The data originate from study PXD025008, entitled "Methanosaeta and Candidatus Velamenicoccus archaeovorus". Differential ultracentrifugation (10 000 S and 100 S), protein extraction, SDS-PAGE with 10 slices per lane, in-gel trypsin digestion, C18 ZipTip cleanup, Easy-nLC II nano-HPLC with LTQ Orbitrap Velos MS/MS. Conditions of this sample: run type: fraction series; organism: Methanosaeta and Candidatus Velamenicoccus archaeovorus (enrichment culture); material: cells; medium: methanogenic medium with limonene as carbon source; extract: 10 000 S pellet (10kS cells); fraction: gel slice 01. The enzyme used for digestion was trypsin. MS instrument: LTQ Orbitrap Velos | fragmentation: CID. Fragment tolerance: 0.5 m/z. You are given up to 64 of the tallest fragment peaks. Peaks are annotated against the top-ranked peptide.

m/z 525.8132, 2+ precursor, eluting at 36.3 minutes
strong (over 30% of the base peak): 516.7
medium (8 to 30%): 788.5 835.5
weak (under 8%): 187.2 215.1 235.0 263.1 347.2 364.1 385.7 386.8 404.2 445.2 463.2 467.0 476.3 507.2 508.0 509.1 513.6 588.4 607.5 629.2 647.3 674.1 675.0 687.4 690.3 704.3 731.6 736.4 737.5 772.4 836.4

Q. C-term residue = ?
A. That is lysine (K).

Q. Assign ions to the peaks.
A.
347.2,y3 +TVK
404.2,y4 +G
588.4,y6 +AL
687.4,y7 +V
788.5,y8 +T
263.1,b2 +VY
364.1,b3 +T
647.3,b6 +VAL
704.3,b7 +G
385.7,y8-H2O²⁺
235.0,a2
516.7,parent-H2O²⁺

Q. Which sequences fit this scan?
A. VYTVALGTVK (99%)

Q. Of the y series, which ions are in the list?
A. y3, y4, y6, y7 and y8.

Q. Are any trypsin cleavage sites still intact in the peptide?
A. Missed sites: 0.